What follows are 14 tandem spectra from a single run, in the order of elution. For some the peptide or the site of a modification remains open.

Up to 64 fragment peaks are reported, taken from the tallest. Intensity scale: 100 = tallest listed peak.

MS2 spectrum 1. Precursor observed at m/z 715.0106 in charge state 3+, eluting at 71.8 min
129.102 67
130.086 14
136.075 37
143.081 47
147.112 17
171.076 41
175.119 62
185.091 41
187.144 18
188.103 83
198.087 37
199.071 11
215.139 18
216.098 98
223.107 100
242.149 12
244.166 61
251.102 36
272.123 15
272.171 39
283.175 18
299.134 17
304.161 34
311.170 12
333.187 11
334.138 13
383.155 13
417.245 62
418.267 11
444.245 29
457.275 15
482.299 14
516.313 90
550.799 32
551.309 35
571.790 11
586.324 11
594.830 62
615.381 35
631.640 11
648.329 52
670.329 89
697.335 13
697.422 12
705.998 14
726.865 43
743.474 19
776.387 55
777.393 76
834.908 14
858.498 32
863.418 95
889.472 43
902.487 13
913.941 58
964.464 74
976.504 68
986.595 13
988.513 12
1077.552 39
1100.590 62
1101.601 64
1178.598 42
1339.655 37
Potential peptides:
* NTTTGDTLC(+47.98)SDKDKVVLER, 90%
PTMs: trioxidation on C9; Mass error: -0.5 ppm; Cleavages seen: 17 of 18
Fragment ions:
129.102 67 ?
130.086 14 ?
136.075 37 ?
143.081 47 ?
147.112 17 ?
171.076 41 ?
175.119 62 y1
185.091 41 ?
187.144 18 TL-CO internal
188.103 83 a2
198.087 37 b2-H2O
199.071 11 b2-NH3
215.139 18 TL internal
216.098 98 b2
223.107 100 ?
242.149 12 ?
244.166 61 ?
251.102 36 ?
272.123 15 ?
272.171 39 ?
283.175 18 ?
299.134 17 b3-H2O
304.161 34 y2
311.170 12 ?
333.187 11 ?
334.138 13 ?
383.155 13 ?
417.245 62 y3
418.267 11 ?
444.245 29 ?
457.275 15 ?
482.299 14 ?
516.313 90 y4
550.799 32 ?
551.309 35 y9^2+
571.790 11 ?
586.324 11 y10-NH3^2+
594.830 62 y10^2+
615.381 35 y5
631.640 11 ?
648.329 52 ?
670.329 89 y11^2+
697.335 13 ?
697.422 12 ?
705.998 14 ?
726.865 43 y12^2+
743.474 19 y6
776.387 55 ?
777.393 76 y13^2+
834.908 14 y14^2+
858.498 32 y7
863.418 95 y15^2+
889.472 43 ?
902.487 13 ?
913.941 58 y16^2+
964.464 74 y17^2+
976.504 68 ?
986.595 13 y8
988.513 12 ?
1077.552 39 ?
1100.590 62 ?
1101.601 64 ?
1178.598 42 ?
1339.655 37 y11

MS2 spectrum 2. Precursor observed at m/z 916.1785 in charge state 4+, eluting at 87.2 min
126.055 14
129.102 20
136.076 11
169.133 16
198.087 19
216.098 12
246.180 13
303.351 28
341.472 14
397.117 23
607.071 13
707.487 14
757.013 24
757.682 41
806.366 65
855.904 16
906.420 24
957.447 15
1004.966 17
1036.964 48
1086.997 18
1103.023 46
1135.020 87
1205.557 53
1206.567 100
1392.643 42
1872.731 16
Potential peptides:
* ASGMEGVKPGVYSEPVC(+57.02)TTVGSQDTTGAM(+15.99)TRDEVK with an M+1 precursor, 60%
Fragment ions:
126.055 14 ?
129.102 20 y1-H2O
136.076 11 imm(Y)
169.133 16 ?
198.087 19 b3-H2O
216.098 12 b3
246.180 13 y2
303.351 28 ?
341.472 14 ?
397.117 23 ?
607.071 13 ?
707.487 14 ?
757.013 24 y21^3+
757.682 41 ?
806.366 65 y15^2+
855.904 16 y16^2+
906.420 24 y17^2+
957.447 15 ?
1004.966 17 y19-CH4SO^2+
1036.964 48 y19^2+
1086.997 18 ?
1103.023 46 y21-CH4SO^2+
1135.020 87 y21^2+
1205.557 53 ?
1206.567 100 y11-H2O
1392.643 42 b14
1872.731 16 ?

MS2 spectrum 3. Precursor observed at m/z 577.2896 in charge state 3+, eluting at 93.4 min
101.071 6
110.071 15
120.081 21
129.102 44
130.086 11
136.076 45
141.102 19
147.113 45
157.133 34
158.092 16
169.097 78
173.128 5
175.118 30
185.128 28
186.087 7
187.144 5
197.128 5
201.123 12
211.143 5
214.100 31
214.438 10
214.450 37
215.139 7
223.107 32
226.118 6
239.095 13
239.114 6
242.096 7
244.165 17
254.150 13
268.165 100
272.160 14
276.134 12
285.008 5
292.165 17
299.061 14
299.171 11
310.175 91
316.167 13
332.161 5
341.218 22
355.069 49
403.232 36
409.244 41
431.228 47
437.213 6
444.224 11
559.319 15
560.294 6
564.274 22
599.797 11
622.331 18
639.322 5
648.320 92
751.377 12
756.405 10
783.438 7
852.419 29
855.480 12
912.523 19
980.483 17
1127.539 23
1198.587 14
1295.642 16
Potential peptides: no reliable match

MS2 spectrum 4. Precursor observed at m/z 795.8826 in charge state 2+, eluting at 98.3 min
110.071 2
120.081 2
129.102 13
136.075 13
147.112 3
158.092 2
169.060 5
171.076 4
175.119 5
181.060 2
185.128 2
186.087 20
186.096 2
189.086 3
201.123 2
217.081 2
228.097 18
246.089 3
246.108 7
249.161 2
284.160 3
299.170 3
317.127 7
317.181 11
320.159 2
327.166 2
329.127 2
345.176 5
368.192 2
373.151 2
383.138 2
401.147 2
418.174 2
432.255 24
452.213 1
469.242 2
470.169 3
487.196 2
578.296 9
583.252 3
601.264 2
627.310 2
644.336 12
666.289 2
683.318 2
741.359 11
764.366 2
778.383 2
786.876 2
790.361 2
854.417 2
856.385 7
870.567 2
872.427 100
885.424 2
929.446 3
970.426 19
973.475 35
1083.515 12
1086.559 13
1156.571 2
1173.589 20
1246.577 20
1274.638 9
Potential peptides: no reliable match

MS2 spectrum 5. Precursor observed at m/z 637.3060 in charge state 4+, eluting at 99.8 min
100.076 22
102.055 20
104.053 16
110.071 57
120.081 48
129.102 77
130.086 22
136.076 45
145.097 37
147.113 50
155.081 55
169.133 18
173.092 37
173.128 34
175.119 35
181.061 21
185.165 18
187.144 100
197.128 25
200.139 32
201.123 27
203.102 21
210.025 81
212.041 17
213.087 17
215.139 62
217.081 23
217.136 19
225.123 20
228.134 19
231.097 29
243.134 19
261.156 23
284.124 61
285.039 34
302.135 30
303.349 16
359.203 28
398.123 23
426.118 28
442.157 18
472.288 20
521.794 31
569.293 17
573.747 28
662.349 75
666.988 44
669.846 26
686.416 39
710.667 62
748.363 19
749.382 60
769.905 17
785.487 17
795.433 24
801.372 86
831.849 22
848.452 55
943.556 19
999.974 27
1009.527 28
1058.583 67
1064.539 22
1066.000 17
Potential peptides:
* ATEIMGGDFTKENLVHPNDDVNK with an M+2 precursor, 85%
* ATEIMGGDFTKEN(+0.98)LVHPNDDVNK with an M+1 precursor, 5%
A deamidated peptide is hard to tell from a heavier isotope of the unmodified one.
PTMs: none; Cleavages seen: 7 of 22; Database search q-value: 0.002
Fragment ions, assuming the first:
100.076 22 ?
102.055 20 imm(E)
104.053 16 imm(M)
110.071 57 imm(H)
120.081 48 imm(F)
129.102 77 y1-H2O
130.086 22 y1-NH3
136.076 45 ?
145.097 37 a2
147.113 50 y1
155.081 55 b2-H2O
169.133 18 ?
173.092 37 b2
173.128 34 ?
175.119 35 ?
181.061 21 ?
185.165 18 ?
187.144 100 ?
197.128 25 ?
200.139 32 ?
201.123 27 ?
203.102 21 ?
210.025 81 ?
212.041 17 ?
213.087 17 ?
215.139 62 ?
217.081 23 ?
217.136 19 ?
225.123 20 ?
228.134 19 ?
231.097 29 ?
243.134 19 ?
261.156 23 y2
284.124 61 b3-H2O
285.039 34 ?
302.135 30 b3
303.349 16 ?
359.203 28 ?
398.123 23 ?
426.118 28 ?
442.157 18 PNDD internal
472.288 20 ?
521.794 31 ?
569.293 17 ?
573.747 28 ?
662.349 75 ?
666.988 44 y18^3+
669.846 26 ?
686.416 39 ?
710.667 62 y19^3+
748.363 19 y20^3+
749.382 60 ?
769.905 17 ?
785.487 17 ?
795.433 24 ?
801.372 86 y7
831.849 22 ?
848.452 55 ?
943.556 19 ?
999.974 27 y18^2+
1009.527 28 ?
1058.583 67 ?
1064.539 22 ?
1066.000 17 ?

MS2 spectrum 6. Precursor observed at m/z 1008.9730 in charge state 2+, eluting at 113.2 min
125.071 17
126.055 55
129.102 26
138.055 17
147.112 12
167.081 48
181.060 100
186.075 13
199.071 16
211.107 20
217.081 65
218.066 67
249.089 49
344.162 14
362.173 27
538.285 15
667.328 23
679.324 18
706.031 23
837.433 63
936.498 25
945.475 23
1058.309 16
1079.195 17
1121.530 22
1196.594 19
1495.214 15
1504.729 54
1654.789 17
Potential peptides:
* M(+15.99)TITDENC(+57.02)VVGIEYEVK with an M+1 precursor, 90%
PTMs: oxidation on M1 and carbamidomethylation on C8; Cleavages seen: 7 of 16; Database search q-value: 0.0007
Fragment ions:
125.071 17 ?
126.055 55 ?
129.102 26 y1-H2O
138.055 17 ?
147.112 12 y1
167.081 48 ?
181.060 100 ?
186.075 13 ?
199.071 16 ?
211.107 20 ?
217.081 65 ?
218.066 67 ?
249.089 49 b2
344.162 14 b3-H2O
362.173 27 b3
538.285 15 y4
667.328 23 y5
679.324 18 ?
706.031 23 ?
837.433 63 y7
936.498 25 y8
945.475 23 ?
1058.309 16 ?
1079.195 17 ?
1121.530 22 ?
1196.594 19 ?
1495.214 15 ?
1504.729 54 ?
1654.789 17 ?

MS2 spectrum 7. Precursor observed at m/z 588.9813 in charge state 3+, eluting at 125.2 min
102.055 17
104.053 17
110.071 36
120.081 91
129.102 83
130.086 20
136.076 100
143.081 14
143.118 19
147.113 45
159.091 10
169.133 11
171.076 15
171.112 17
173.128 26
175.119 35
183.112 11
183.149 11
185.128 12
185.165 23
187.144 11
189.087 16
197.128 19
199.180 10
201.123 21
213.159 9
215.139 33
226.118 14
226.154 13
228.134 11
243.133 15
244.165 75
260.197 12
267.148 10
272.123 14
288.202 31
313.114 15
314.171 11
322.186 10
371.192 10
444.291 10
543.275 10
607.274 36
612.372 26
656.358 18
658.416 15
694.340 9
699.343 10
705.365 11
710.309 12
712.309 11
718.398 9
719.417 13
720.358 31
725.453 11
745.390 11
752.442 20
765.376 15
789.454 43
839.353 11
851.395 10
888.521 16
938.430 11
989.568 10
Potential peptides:
* IKEALGITSMLTM(+15.99)DPK with an M+1 precursor, 98%
PTMs: oxidation on M13; Cleavages seen: 8 of 15; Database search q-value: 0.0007
Fragment ions:
102.055 17 imm(E)
104.053 17 imm(M)
110.071 36 ?
120.081 91 ?
129.102 83 y1-H2O
130.086 20 y1-NH3
136.076 100 ?
143.081 14 ?
143.118 19 ?
147.113 45 y1
159.091 10 ?
169.133 11 ?
171.076 15 ?
171.112 17 ?
173.128 26 ?
175.119 35 ?
183.112 11 ?
183.149 11 ?
185.128 12 ?
185.165 23 ?
187.144 11 ?
189.087 16 ?
197.128 19 ?
199.180 10 ?
201.123 21 ?
213.159 9 ?
215.139 33 ?
226.118 14 ?
226.154 13 y2-H2O
228.134 11 ?
243.133 15 ?
244.165 75 y2
260.197 12 ?
267.148 10 ?
272.123 14 ?
288.202 31 ?
313.114 15 ?
314.171 11 EAL internal
322.186 10 ?
371.192 10 EALG internal
444.291 10 ?
543.275 10 y5-CH4SO
607.274 36 y5
612.372 26 b6
656.358 18 y6-CH4SO
658.416 15 ?
694.340 9 ?
699.343 10 ?
705.365 11 ?
710.309 12 ?
712.309 11 ?
718.398 9 ?
719.417 13 ?
720.358 31 y6
725.453 11 b7
745.390 11 ?
752.442 20 ?
765.376 15 ?
789.454 43 ?
839.353 11 ?
851.395 10 y7
888.521 16 ?
938.430 11 y8
989.568 10 ?

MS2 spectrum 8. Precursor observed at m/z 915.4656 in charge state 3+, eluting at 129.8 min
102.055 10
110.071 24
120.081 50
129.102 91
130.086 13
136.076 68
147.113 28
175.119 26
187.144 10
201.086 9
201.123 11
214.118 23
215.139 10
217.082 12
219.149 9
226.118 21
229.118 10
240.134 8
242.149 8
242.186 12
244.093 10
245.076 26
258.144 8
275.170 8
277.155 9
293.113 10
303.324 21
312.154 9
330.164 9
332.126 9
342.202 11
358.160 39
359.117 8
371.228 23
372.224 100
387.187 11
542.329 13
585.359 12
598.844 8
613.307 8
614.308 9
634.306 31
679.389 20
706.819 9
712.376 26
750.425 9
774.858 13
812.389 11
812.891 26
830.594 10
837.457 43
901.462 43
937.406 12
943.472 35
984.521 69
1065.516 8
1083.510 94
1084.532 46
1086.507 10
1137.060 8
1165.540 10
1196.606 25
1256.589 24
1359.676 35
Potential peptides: no reliable match

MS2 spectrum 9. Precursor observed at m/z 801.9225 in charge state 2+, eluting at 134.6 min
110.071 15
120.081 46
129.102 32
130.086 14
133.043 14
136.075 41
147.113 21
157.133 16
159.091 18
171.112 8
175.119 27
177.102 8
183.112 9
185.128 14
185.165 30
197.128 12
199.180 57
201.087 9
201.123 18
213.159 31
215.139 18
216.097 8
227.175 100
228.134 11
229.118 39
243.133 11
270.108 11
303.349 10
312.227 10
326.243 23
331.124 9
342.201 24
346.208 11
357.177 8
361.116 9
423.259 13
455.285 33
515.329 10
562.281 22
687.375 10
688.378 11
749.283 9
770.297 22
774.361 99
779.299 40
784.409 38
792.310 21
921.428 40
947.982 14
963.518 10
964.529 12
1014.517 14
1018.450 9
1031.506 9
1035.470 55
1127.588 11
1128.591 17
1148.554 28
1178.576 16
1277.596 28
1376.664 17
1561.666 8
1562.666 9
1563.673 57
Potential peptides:
* LLVEINFPDSDK(+27.99)GK, 60%
* LLVEINFPDS(+27.99)DKGK, 30%
Same sequence; the site is what is uncertain.
Fragment ions, assuming the first:
110.071 15 ?
120.081 46 imm(F)
129.102 32 y1-H2O
130.086 14 y1-NH3
133.043 14 ?
136.075 41 ?
147.113 21 y1
157.133 16 ?
159.091 18 ?
171.112 8 ?
175.119 27 ?
177.102 8 ?
183.112 9 ?
185.128 14 ?
185.165 30 LV-CO internal
197.128 12 ?
199.180 57 a2
201.087 9 ?
201.123 18 VE-CO internal
213.159 31 LV internal
215.139 18 EI-CO internal
216.097 8 ?
227.175 100 b2
228.134 11 IN internal
229.118 39 VE internal
243.133 11 EI internal
270.108 11 ?
303.349 10 ?
312.227 10 ?
326.243 23 b3
331.124 9 ?
342.201 24 LVE internal
346.208 11 ?
357.177 8 EIN internal
361.116 9 ?
423.259 13 ?
455.285 33 b4
515.329 10 ?
562.281 22 y5
687.375 10 ?
688.378 11 ?
749.283 9 ?
770.297 22 ?
774.361 99 y7
779.299 40 ?
784.409 38 ?
792.310 21 ?
921.428 40 y8
947.982 14 ?
963.518 10 ?
964.529 12 ?
1014.517 14 ?
1018.450 9 y9-NH3
1031.506 9 ?
1035.470 55 y9
1127.588 11 ?
1128.591 17 b10
1148.554 28 y10
1178.576 16 ?
1277.596 28 y11
1376.664 17 y12
1561.666 8 ?
1562.666 9 ?
1563.673 57 ?

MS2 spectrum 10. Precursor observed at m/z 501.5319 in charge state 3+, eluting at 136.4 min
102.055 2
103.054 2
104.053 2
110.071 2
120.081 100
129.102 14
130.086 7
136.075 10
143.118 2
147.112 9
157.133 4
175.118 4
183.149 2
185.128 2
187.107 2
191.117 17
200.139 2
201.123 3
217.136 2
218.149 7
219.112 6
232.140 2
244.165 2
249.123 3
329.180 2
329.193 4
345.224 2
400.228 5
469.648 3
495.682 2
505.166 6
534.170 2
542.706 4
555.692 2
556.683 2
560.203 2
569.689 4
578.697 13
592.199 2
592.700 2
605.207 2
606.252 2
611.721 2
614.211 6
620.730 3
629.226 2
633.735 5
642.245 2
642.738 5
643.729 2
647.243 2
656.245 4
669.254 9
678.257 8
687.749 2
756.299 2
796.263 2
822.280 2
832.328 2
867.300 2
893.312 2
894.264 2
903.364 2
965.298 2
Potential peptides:
* FAFEEFMTDEAK, carrying a calcium ion in place of two protons (+37.947 Da) at an undetermined site, 40%
Fragment ions:
102.055 2 imm(E)
103.054 2 ?
104.053 2 imm(M)
110.071 2 ?
120.081 100 imm(F)
129.102 14 y1-H2O
130.086 7 y1-NH3
136.075 10 ?
143.118 2 ?
147.112 9 y1
157.133 4 ?
175.118 4 ?
183.149 2 ?
185.128 2 ?
187.107 2 ?
191.117 17 a2
200.139 2 y2-H2O
201.123 3 y2-NH3
217.136 2 ?
218.149 7 y2
219.112 6 b2
232.140 2 ?
244.165 2 ?
249.123 3 ?
329.180 2 y3-H2O
329.193 4 ?
345.224 2 ?
400.228 5 ?
469.648 3 ?
495.682 2 ?
505.166 6 ?
534.170 2 ?
542.706 4 ?
555.692 2 ?
556.683 2 ?
560.203 2 y9-H2O^2+
569.689 4 ?
578.697 13 ?
592.199 2 ?
592.700 2 ?
605.207 2 ?
606.252 2 ?
611.721 2 ?
614.211 6 ?
620.730 3 ?
629.226 2 ?
633.735 5 y10-H2O^2+
642.245 2 ?
642.738 5 y10^2+
643.729 2 ?
647.243 2 ?
656.245 4 ?
669.254 9 y11-H2O^2+
678.257 8 y11^2+
687.749 2 ?
756.299 2 ?
796.263 2 ?
822.280 2 ?
832.328 2 ?
867.300 2 ?
893.312 2 ?
894.264 2 ?
903.364 2 ?
965.298 2 ?

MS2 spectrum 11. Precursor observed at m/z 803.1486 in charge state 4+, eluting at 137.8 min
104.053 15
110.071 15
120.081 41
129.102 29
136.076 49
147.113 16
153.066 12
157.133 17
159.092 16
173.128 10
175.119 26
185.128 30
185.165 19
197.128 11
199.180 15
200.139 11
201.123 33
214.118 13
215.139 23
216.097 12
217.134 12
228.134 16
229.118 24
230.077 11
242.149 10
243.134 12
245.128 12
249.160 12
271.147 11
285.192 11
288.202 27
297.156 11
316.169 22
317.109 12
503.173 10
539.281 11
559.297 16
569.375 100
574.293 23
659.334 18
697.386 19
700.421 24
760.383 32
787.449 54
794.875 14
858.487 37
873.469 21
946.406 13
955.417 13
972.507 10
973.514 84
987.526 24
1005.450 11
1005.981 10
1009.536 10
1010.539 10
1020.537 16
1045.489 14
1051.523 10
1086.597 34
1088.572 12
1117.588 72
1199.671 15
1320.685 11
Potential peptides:
* LAM(+15.99)VDSDKGQSNFNASNDVIIDASMPVVVR with an M+1 precursor, 90%
PTMs: oxidation on M3; Cleavages seen: 9 of 29; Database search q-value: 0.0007
Fragment ions:
104.053 15 imm(M)
110.071 15 ?
120.081 41 imm(F)
129.102 29 ?
136.076 49 ?
147.113 16 ?
153.066 12 ?
157.133 17 a2
159.092 16 ?
173.128 10 ?
175.119 26 y1
185.128 30 b2
185.165 19 ?
197.128 11 ?
199.180 15 ?
200.139 11 ?
201.123 33 ?
214.118 13 ?
215.139 23 ?
216.097 12 ?
217.134 12 ?
228.134 16 ?
229.118 24 ?
230.077 11 ?
242.149 10 ?
243.134 12 ?
245.128 12 ?
249.160 12 ?
271.147 11 ?
285.192 11 y5^2+
288.202 27 ?
297.156 11 ?
316.169 22 ?
317.109 12 SND internal
503.173 10 ?
539.281 11 ?
559.297 16 ?
569.375 100 y5
574.293 23 ?
659.334 18 ?
697.386 19 ?
700.421 24 y6
760.383 32 ?
787.449 54 y7
794.875 14 ?
858.487 37 y8
873.469 21 ?
946.406 13 ?
955.417 13 ?
972.507 10 ?
973.514 84 y9
987.526 24 ?
1005.450 11 b19^2+
1005.981 10 ?
1009.536 10 ?
1010.539 10 ?
1020.537 16 ?
1045.489 14 ?
1051.523 10 ?
1086.597 34 y10
1088.572 12 ?
1117.588 72 ?
1199.671 15 y11
1320.685 11 ?

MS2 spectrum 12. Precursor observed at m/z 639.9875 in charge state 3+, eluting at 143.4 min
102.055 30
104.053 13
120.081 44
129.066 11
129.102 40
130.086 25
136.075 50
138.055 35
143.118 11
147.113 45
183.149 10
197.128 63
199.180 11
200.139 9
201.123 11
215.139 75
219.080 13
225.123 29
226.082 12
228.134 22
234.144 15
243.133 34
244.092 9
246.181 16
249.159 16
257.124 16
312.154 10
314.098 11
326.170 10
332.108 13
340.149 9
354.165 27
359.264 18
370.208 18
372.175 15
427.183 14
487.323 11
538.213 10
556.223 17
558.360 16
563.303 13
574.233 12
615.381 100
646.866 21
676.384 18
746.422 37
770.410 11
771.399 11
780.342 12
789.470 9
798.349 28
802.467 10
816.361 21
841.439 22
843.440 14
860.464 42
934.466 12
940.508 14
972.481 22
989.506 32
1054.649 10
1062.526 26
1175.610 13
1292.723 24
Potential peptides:
* EIELS(+27.99)DTLENMGAQLVK, 45%
* EIELSDT(+27.99)LENMGAQLVK, 40%
Same sequence; the site is what is uncertain.
Fragment ions, assuming the first:
102.055 30 a1
104.053 13 imm(M)
120.081 44 ?
129.066 11 GA internal
129.102 40 y1-H2O
130.086 25 y1-NH3
136.075 50 ?
138.055 35 ?
143.118 11 ?
147.113 45 y1
183.149 10 ?
197.128 63 ?
199.180 11 ?
200.139 9 ?
201.123 11 ?
215.139 75 a2
219.080 13 ?
225.123 29 b2-H2O
226.082 12 EN-H2O internal
228.134 22 ?
234.144 15 ?
243.133 34 b2
244.092 9 EN internal
246.181 16 y2
249.159 16 ?
257.124 16 GAQ internal
312.154 10 ?
314.098 11 S(+27.99)DT-H2O internal
326.170 10 ?
332.108 13 S(+27.99)DT internal
340.149 9 ?
354.165 27 b3-H2O
359.264 18 y3
370.208 18 GAQL internal
372.175 15 b3
427.183 14 ?
487.323 11 y4
538.213 10 ?
556.223 17 ?
558.360 16 y5
563.303 13 ?
574.233 12 ?
615.381 100 y6
646.866 21 ?
676.384 18 ?
746.422 37 y7
770.410 11 ?
771.399 11 ?
780.342 12 ?
789.470 9 ?
798.349 28 b7-H2O
802.467 10 ?
816.361 21 b7
841.439 22 ?
843.440 14 y8-NH3
860.464 42 y8
934.466 12 ?
940.508 14 ?
972.481 22 y9-NH3
989.506 32 y9
1054.649 10 ?
1062.526 26 ?
1175.610 13 ?
1292.723 24 ?

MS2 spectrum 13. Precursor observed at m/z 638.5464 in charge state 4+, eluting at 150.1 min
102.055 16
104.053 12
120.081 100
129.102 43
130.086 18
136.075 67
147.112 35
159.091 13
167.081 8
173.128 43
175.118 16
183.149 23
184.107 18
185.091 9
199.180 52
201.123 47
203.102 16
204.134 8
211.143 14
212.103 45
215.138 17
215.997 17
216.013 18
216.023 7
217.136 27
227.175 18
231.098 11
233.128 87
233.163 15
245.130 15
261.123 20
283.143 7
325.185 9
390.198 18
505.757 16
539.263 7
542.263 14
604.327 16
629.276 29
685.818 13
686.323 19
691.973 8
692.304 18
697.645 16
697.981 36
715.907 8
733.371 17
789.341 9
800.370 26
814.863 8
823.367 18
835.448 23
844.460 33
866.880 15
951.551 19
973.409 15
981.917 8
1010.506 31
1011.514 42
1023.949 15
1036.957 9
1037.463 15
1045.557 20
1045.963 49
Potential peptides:
* ISPYPNFSALELMTSEETLNEK with a calcium ion in place of two protons (+37.947 Da) (unlocalised), 40%
Fragment ions:
102.055 16 imm(E)
104.053 12 imm(M)
120.081 100 imm(F)
129.102 43 y1-H2O
130.086 18 y1-NH3
136.075 67 imm(Y)
147.112 35 y1
159.091 13 ?
167.081 8 ?
173.128 43 a2
175.118 16 ?
183.149 23 ?
184.107 18 ?
185.091 9 ?
199.180 52 ?
201.123 47 b2
203.102 16 ?
204.134 8 ?
211.143 14 ?
212.103 45 ?
215.138 17 ?
215.997 17 ?
216.013 18 ?
216.023 7 ?
217.136 27 ?
227.175 18 ?
231.098 11 ?
233.128 87 ?
233.163 15 ?
245.130 15 ?
261.123 20 ?
283.143 7 ?
325.185 9 ?
390.198 18 y3
505.757 16 ?
539.263 7 ?
542.263 14 ?
604.327 16 y5
629.276 29 ?
685.818 13 ?
686.323 19 ?
691.973 8 ?
692.304 18 ?
697.645 16 ?
697.981 36 ?
715.907 8 ?
733.371 17 y6
789.341 9 ?
800.370 26 ?
814.863 8 ?
823.367 18 y14^2+
835.448 23 ?
844.460 33 ?
866.880 15 y15^2+
951.551 19 ?
973.409 15 ?
981.917 8 ?
1010.506 31 ?
1011.514 42 ?
1023.949 15 ?
1036.957 9 y18-H2O^2+
1037.463 15 y18-H2O^2+ iso1
1045.557 20 ?
1045.963 49 y18^2+

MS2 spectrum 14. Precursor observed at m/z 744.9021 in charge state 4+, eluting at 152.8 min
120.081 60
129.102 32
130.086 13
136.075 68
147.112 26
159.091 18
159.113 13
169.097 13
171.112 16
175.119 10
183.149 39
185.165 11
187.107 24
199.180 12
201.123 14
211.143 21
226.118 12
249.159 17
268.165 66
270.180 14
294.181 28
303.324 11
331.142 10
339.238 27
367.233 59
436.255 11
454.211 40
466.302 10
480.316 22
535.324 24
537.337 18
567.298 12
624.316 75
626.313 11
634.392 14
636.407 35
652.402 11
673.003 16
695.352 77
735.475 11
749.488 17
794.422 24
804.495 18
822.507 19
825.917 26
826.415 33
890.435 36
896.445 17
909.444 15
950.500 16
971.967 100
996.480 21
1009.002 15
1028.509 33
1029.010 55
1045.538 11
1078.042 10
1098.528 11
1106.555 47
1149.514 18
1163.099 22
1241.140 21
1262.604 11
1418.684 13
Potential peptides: unidentified

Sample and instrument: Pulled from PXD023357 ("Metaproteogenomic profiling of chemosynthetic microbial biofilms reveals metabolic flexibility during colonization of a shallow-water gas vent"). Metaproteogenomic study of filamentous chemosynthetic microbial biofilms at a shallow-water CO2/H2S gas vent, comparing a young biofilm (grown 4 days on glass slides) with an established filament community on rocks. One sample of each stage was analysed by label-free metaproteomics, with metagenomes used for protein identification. Conditions of this sample: organism: microbial mat metagenome (Epsilon- and Gammaproteobacteria); material: filamentous microbial biofilm; setting: shallow-water marine gas vent, about 3 m depth; extract: total protein, Laemmli buffer and urea, in-gel trypsin digest; method: label-free nanoLC-MS/MS, C18, Q Exactive HF, data-dependent acquisition. Proteins were digested with trypsin.